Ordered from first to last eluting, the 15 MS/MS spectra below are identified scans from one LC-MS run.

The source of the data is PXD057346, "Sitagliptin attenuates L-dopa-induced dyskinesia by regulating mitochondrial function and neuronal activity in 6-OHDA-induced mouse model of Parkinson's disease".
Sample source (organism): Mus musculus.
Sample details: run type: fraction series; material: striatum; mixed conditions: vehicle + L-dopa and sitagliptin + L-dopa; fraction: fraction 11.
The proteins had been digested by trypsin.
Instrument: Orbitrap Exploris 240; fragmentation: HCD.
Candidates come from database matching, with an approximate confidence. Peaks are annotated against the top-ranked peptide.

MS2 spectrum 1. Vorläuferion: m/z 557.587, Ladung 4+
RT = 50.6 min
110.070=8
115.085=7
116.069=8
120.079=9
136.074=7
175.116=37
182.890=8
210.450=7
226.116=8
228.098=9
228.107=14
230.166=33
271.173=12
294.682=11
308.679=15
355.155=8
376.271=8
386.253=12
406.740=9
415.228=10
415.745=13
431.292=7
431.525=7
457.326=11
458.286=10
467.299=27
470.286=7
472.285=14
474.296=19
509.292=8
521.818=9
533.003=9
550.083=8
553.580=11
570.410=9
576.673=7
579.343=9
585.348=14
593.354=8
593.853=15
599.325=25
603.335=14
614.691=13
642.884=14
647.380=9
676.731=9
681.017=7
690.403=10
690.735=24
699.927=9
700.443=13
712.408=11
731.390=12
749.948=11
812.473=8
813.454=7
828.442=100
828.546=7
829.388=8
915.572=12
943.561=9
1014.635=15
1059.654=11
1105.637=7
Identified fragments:
ion	m/z
y1+	175.12
y4+	474.30
y5+	603.34
y6+	731.39
y7+	828.44
y8++	593.35
y9++	642.88
y11++	749.95
y14+++	614.69
b3++	308.68
b5++	415.75
b6+	943.56
b6++	472.29
b7++	521.82
b8++	700.44
b8+++	467.30
b11+++	585.35
b13+++	647.38
y2-NH3+	271.17
b2-NH3+	470.29
b3-NH3+	599.33
b4-NH3+	712.41
b5-H2O+	812.47
b5-NH3+	813.45
b5-H2O++	406.74
a6+	915.57
internal PQ	226.12
internal PQE	355.16
internal VK(tmt)	457.33
internal IVK(tmt)	570.41
intact tag	230.17
Best candidate: (tmt)-RTEITIVK(tmt)PQESVLR [almost certain]
Formula: C93[13C]8H177N25[15N]2O28
Calculated mass: 2226.3465 Da
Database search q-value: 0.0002

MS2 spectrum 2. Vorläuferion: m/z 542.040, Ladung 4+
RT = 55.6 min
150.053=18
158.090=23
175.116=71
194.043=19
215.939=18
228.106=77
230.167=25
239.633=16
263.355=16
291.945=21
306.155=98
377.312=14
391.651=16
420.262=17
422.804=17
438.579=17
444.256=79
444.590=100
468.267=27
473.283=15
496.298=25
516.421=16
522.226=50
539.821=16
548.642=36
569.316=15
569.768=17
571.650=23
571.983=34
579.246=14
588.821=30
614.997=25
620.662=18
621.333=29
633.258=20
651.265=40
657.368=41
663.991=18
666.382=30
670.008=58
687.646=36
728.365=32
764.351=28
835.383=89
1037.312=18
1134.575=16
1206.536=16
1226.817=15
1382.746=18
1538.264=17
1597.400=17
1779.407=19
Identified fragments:
ion	m/z
y1+	175.12
y2+	306.16
y4+	522.23
y5+	651.27
y6+	764.35
y7+	835.38
b7+++	444.26
b10+++	548.64
b12+++	620.66
y1-NH3+	158.09
y5-H2O+	633.26
b4-NH3+	728.37
b7-NH3++	657.37
intact tag	230.17
b7+++ isotope	444.59
Best candidate: (tmt)-TREELK(tmt)DALESEMR [highly likely]
Formula: C85[13C]8H159N23[15N]2O31S
Calculated mass: 2164.1564 Da
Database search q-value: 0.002

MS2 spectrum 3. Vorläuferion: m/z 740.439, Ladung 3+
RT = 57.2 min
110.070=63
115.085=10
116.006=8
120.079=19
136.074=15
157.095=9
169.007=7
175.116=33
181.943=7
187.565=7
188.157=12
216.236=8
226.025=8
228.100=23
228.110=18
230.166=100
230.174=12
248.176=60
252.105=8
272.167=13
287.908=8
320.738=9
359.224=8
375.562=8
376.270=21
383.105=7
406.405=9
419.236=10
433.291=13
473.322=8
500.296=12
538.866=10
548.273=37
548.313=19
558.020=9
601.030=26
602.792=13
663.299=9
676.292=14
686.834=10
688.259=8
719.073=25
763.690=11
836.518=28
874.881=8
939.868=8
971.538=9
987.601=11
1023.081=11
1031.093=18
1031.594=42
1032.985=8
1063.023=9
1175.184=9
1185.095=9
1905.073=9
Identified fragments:
ion	m/z
y1+	175.12
y2+	272.17
y3+	419.24
y4+	548.27
y5+	663.30
b5+	987.60
b9++	836.52
imm(F)	120.08
intact tag	230.17
Best candidate: (tmt)-K(tmt)GLTEVK(tmt)IDEFPR [highly likely]
Formula: C93[13C]12H174N21[15N]3O27
Calculated mass: 2218.3294 Da
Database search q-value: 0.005

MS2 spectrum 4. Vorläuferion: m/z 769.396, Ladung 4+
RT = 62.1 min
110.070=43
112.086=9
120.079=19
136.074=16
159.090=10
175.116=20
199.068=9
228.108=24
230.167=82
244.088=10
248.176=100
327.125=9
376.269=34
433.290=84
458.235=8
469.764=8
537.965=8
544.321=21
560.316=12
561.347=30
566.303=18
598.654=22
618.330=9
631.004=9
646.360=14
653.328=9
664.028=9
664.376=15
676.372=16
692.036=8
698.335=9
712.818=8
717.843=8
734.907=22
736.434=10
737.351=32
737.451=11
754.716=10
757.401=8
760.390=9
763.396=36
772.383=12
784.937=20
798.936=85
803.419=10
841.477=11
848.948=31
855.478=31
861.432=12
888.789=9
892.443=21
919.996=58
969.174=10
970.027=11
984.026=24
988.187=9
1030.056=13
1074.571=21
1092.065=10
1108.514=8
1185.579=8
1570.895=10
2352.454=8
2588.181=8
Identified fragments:
ion	m/z
y1+	376.27
y2+	433.29
y3+	561.35
y4+	676.37
y5+	763.40
y6+	892.44
y8+	1108.51
b6+	760.39
b7+	861.43
b13++	734.91
b14++	798.94
b15++	855.48
b16++	920.00
b17++	984.03
b19++	1092.07
y3-NH3+	544.32
imm(R-NH3)	112.09
intact tag	230.17
Best candidate: (tmt)-SESIGGTPIRGALQIEQSEESDQGK(tmt) [almost certain]
Formula: C123[13C]8H218N34[15N]2O48
Calculated mass: 3073.5933 Da
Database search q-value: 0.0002

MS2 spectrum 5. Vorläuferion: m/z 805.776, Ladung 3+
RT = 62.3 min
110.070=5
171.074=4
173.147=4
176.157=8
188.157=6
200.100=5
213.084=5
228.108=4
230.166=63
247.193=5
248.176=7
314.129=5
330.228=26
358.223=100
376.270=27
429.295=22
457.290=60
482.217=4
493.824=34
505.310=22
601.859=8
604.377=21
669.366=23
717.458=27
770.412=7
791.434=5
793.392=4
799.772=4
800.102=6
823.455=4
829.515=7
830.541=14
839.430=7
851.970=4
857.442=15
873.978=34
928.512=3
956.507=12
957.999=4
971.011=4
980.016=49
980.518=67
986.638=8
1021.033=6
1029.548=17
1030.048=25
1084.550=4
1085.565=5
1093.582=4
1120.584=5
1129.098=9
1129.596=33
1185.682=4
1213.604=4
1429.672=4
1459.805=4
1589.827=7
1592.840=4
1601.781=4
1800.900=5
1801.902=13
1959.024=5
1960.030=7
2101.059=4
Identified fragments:
ion	m/z
y1+	376.27
y2+	505.31
y3+	604.38
y4+	717.46
y5+	830.54
y6+	986.64
y6++	493.82
y8++	601.86
y10+	1459.81
y12++	823.46
y13++	873.98
y15+	1959.02
y15++	980.02
y16++	1029.55
b1+	358.22
b2+	457.29
b4+	669.37
b5+	770.41
b6+	857.44
b7+	956.51
b9+	1213.60
b11+	1429.67
b12++	793.39
y8-NH3+	1185.68
y15-H2O++	971.01
y16-NH3++	1021.03
b6-H2O+	839.43
a1+	330.23
a2+	429.30
a7+	928.51
parent-H2O+++	799.77
parent-NH3+++	800.10
internal PD	213.08
internal PDT	314.13
intact tag	230.17
y15++ isotope	980.52
y16++ isotope	1030.05
y15+ isotope	1960.03
Best candidate: (tmt)-QVPDTSVQETDRILVEK(tmt) [almost certain]
Formula: C99[13C]8H181N25[15N]2O35
Calculated mass: 2414.3422 Da
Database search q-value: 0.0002

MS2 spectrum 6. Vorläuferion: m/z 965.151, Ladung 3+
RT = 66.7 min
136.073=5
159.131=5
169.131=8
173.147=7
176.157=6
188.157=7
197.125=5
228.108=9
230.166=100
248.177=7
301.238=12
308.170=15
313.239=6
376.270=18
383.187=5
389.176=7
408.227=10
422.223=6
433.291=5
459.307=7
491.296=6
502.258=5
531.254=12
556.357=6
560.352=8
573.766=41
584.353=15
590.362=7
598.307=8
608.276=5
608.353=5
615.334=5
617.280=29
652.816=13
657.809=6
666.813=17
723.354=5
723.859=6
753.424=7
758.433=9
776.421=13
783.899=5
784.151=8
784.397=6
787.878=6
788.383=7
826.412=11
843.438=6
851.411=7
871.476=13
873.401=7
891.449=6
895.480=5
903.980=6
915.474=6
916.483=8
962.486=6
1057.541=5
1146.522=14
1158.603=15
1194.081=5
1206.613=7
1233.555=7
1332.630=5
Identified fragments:
ion	m/z
y1+	376.27
y2+	491.30
y3+	590.36
y4+	753.42
y5+	916.48
b3+	531.25
b6+	873.40
b11++	851.41
imm(Y)	136.07
intact tag	230.17
Best candidate: (tmt)-EGDNVENNK(tmt)ENLYYYVDK(tmt) [highly likely]
Formula: C120[13C]12H200N27[15N]3O42
Calculated mass: 2892.4750 Da
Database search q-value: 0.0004

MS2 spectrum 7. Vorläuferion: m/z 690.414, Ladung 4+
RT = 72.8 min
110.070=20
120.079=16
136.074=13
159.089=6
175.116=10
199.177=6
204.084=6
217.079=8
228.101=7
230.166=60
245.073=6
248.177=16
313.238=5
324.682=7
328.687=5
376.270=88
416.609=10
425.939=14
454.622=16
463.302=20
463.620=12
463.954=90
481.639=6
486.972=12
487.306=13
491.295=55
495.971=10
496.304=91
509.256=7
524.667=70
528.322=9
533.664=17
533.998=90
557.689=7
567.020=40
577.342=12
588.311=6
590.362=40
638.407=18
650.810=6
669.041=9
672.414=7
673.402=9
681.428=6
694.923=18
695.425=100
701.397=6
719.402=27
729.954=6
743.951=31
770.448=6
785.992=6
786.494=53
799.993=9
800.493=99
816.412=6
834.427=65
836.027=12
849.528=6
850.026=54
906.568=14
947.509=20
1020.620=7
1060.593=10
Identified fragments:
ion	m/z
y1+	376.27
y2+	491.30
y3+	590.36
y4+	719.40
y5+	834.43
y6+	947.51
y7+	1060.59
b5++	638.41
b5+++	425.94
b6++	695.43
b6+++	463.95
b7++	743.95
b7+++	496.30
b8++	800.49
b8+++	534.00
b9++	850.03
b9+++	567.02
b10++	906.57
b12++	1020.62
y4-H2O+	701.40
y5-H2O+	816.41
internal DE-CO	217.08
internal DE	245.07
intact tag	230.17
Best candidate: (tmt)-K(tmt)TK(tmt)TENPLVLIDEVDK(tmt) [almost certain]
Formula: C113[13C]16H220N24[15N]4O36
Calculated mass: 2757.6663 Da
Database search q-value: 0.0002

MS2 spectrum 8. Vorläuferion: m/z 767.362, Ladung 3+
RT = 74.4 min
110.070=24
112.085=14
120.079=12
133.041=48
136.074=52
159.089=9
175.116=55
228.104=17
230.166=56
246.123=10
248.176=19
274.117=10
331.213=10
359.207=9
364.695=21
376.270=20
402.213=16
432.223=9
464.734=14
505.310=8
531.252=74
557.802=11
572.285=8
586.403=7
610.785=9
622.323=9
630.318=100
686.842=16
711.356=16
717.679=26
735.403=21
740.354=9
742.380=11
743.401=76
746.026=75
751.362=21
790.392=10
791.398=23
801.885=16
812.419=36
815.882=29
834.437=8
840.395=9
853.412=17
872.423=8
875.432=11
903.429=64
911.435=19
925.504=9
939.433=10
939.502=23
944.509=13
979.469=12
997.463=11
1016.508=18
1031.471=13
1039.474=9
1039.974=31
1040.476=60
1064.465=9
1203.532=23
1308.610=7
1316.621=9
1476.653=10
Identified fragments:
ion	m/z
y1+	175.12
b1+	359.21
b3+	531.25
b4+	630.32
b5+	743.40
b6+	903.43
b7+	1016.51
b9+	1308.61
a1+	331.21
a6+	875.43
parent-CH4SO+++	746.03
imm(R-NH3)	112.09
imm(C(cam))	133.04
imm(Y)	136.07
imm(W)	159.09
intact tag	230.17
Best candidate: (tmt)-EGDVLC(cam)IYEAEM(ox)QWRR [highly likely]
Formula: C96[13C]4H155N26[15N]O31S2
Calculated mass: 2299.0928 Da
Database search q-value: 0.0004

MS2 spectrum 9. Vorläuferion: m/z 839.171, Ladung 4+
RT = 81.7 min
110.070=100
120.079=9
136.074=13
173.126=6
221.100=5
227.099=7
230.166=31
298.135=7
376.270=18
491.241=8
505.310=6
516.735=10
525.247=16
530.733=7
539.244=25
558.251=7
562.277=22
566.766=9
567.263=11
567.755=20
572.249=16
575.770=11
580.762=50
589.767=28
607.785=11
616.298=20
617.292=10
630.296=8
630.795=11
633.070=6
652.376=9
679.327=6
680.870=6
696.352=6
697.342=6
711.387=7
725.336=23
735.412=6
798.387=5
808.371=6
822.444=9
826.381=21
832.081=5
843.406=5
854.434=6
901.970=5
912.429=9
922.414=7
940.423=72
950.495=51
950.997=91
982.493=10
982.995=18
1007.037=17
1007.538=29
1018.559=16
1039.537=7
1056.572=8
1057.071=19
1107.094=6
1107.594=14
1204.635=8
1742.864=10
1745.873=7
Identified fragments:
ion	m/z
y1+	376.27
y2+	505.31
y3+	652.38
y14++	982.49
b2+	491.24
b3+	562.28
b4+	725.34
b5+	826.38
b6+	940.42
b7++	539.24
b8++	589.77
y4-CH4SO+	735.41
y5-CH4SO+	822.44
y7-CH4SO+	1018.56
y8-CH4SO+	1204.64
y14-CH4SO++	950.50
b5-H2O+	808.37
b6-H2O+	922.41
b7-NH3++	530.73
b8-H2O++	580.76
b9-H2O++	630.30
a4+	697.34
a5+	798.39
a6+	912.43
internal PE	227.10
internal PEA	298.14
internal PEALER	696.35
imm(H)	110.07
imm(F)	120.08
imm(Y)	136.07
intact tag	230.17
b9-H2O++ isotope	630.80
y14-CH4SO++ isotope	951.00
y14++ isotope	983.00
Best candidate: (tmt)-TC(cam)AYTNHTVLPEALERWPVSM(ox)FEK(tmt) [highly likely]
Formula: C145[13C]8H235N35[15N]2O43S2
Calculated mass: 3352.6990 Da
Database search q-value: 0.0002

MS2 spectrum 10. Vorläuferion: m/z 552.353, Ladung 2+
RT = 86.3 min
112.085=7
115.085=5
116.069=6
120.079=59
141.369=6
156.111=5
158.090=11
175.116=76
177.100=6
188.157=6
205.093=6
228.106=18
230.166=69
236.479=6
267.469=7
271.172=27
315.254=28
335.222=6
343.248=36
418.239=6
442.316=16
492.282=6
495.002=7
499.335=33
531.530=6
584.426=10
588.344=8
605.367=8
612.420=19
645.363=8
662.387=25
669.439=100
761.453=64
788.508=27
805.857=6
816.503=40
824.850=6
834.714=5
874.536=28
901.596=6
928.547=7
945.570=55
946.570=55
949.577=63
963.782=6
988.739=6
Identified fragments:
ion	m/z
y1+	175.12
y4+	492.28
y5+	605.37
y6+	662.39
y7+	761.45
b1+	343.25
b2+	442.32
b3+	499.34
b4+	612.42
b5+	669.44
b6+	816.50
y1-NH3+	158.09
y2-NH3+	271.17
y3-NH3+	418.24
y5-NH3+	588.34
y6-NH3+	645.36
a1+	315.25
a4+	584.43
a6+	788.51
internal GF-CO	177.10
internal GF	205.09
imm(R-NH3)	112.09
imm(F)	120.08
intact tag	230.17
Best candidate: (tmt)-IVGLGFLR [almost certain]
Formula: C50[13C]4H91N12[15N]O11
Calculated mass: 1102.7066 Da
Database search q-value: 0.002

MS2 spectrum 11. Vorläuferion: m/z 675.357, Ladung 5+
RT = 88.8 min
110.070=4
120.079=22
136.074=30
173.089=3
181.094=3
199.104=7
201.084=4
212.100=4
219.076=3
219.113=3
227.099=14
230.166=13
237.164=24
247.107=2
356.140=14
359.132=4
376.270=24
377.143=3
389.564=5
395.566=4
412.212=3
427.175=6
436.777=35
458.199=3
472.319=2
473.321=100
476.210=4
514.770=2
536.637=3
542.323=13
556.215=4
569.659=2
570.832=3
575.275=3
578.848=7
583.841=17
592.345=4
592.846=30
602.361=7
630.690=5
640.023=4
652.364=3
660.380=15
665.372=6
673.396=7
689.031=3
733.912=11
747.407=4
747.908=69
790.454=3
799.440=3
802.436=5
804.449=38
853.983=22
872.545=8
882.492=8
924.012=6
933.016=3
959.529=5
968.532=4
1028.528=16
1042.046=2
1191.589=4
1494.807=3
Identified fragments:
ion	m/z
y1+	376.27
y2+	473.32
y2++	237.16
y3+	602.36
y4+	673.40
y5+	802.44
y7+	1028.53
y7++	514.77
y8+	1191.59
b4+	872.55
b4++	436.78
b6++	542.32
b7++	592.85
b9+	1494.81
b9++	747.91
b10++	804.45
b11++	853.98
b12++	882.49
b13++	933.02
b14++	968.53
b15++	1042.05
b7-H2O++	583.84
b8-H2O++	665.37
b13-H2O++	924.01
b14-H2O++	959.53
internal TA	173.09
internal PE-CO	199.10
internal EA	201.08
internal PN	212.10
internal AM(ox)	219.08
internal M(ox)V-CO	219.11
internal PE	227.10
internal M(ox)V	247.11
internal PEE	356.14
internal GTAM(ox)	377.14
internal PEEA	427.18
internal PEEAE	556.22
imm(F)	120.08
imm(Y)	136.07
intact tag	230.17
Best candidate: (tmt)-LGK(tmt)DPNTYFIVGTAM(ox)VYPEEAEPK(tmt) [almost certain]
Formula: C146[13C]12H245N30[15N]3O45S
Calculated mass: 3371.7932 Da
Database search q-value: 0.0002

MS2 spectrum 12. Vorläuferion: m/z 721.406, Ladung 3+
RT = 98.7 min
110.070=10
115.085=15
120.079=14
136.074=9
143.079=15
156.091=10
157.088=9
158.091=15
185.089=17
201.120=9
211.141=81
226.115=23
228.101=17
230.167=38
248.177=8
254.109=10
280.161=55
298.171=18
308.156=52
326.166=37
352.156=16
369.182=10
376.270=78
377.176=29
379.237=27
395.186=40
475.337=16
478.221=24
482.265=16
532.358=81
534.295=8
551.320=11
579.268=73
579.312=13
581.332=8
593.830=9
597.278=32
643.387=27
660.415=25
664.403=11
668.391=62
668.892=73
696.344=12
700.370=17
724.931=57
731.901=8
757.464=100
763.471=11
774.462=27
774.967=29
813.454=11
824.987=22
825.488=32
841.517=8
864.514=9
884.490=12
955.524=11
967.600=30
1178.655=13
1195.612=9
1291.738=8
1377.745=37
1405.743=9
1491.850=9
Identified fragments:
ion	m/z
y1+	376.27
y2+	475.34
y4+	660.42
y5+	757.46
y5++	379.24
y7+	967.60
b11+	1405.74
y4-NH3+	643.39
a11+	1377.75
internal SLP-H2O	280.16
internal SLP	298.17
imm(Y)	136.07
intact tag	230.17
Best candidate: (tmt)-YSLQTANTSLPPGQVK(tmt) [highly likely]
Formula: C91[13C]8H162N22[15N]2O29
Calculated mass: 2161.2149 Da
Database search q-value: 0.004

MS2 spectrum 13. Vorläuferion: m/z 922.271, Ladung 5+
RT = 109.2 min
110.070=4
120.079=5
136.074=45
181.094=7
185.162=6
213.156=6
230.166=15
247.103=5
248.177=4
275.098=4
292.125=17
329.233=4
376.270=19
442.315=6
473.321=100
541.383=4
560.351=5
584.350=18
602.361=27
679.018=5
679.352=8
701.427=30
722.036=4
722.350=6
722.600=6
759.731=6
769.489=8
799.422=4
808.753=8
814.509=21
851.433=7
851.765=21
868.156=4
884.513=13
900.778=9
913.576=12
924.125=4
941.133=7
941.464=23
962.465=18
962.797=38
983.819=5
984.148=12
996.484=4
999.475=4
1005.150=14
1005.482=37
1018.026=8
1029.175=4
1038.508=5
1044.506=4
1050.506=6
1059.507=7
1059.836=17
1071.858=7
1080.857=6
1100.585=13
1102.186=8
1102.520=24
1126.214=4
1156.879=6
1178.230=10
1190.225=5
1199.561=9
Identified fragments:
ion	m/z
y1+	376.27
y2+	473.32
y3+	602.36
y4+	701.43
y5+	814.51
y6+	913.58
b1+	329.23
b2+	442.32
b3+	541.38
b5+	769.49
b6+	884.51
b15++	1018.03
b15+++	679.02
b19+++	851.43
b21+++	924.13
b22+++	962.47
b23+++	1005.15
b24+++	1059.51
b25+++	1102.19
y3-H2O+	584.35
internal LV-CO	185.16
internal LV	213.16
internal QY	292.13
imm(H)	110.07
imm(F)	120.08
imm(Y)	136.07
intact tag	230.17
b15+++ isotope	679.35
b19+++ isotope	851.77
b22+++ isotope	962.80
b23+++ isotope	1005.48
b24+++ isotope	1059.84
b25+++ isotope	1102.52
Best candidate: (tmt)-VLVLDDTNHERERLDQLFEM(ox)ADQYQYQVVLVEPK(tmt) [almost certain]
Formula: C199[13C]8H326N50[15N]2O64S
Calculated mass: 4606.3783 Da
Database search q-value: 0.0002

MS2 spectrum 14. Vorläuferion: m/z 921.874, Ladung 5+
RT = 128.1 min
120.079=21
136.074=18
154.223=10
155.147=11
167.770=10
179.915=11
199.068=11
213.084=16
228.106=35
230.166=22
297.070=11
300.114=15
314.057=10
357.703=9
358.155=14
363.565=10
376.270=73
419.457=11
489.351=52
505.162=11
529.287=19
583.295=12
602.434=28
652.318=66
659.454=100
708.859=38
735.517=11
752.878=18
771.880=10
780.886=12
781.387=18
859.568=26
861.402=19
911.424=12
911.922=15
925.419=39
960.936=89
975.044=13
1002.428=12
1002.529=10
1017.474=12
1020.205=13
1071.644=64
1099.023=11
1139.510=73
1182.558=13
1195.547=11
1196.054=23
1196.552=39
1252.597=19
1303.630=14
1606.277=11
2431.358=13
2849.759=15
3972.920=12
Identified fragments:
ion	m/z
y1+	376.27
y2+	489.35
y3+	602.43
y4+	659.45
y6+	859.57
y8+	1071.64
b7++	529.29
b9+	1303.63
b9++	652.32
b10++	708.86
b12++	780.89
b14++	925.42
b15++	960.94
b16++	1017.47
b18++	1139.51
b19++	1196.05
b20++	1252.60
b12-H2O++	771.88
internal PD	213.08
internal PDS	300.11
internal LED	358.16
internal PDSIGL	583.30
intact tag	230.17
b12++ isotope	781.39
b19++ isotope	1196.55
Best candidate: (tmt)-NRIETVDMDISGC(cam)EALEDLLLSSNM(ox)LQQLPDSIGLLK(tmt) [highly likely]
Formula: C191[13C]8H336N48[15N]2O67S3
Calculated mass: 4604.3793 Da
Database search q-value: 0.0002

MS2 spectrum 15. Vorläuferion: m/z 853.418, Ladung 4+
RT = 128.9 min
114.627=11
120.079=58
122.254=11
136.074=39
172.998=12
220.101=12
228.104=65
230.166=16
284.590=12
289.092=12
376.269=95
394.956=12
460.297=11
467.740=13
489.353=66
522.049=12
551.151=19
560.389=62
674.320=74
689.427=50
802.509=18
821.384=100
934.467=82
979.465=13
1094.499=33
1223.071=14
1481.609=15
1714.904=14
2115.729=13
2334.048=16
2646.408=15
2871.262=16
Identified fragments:
ion	m/z
y1+	376.27
y2+	489.35
y3+	560.39
y4+	689.43
y5+	802.51
b4+	674.32
b5+	821.38
b6+	934.47
b7+	1094.50
internal C(cam)Q	289.09
internal C(cam)QM(ox)D	551.15
imm(F)	120.08
imm(Y)	136.07
intact tag	230.17
Best candidate: (tmt)-QNSDFLC(cam)QM(ox)DLLQEFYETTLEALK(tmt) [highly likely]
Formula: C145[13C]8H238N32[15N]2O49S2
Calculated mass: 3409.6827 Da
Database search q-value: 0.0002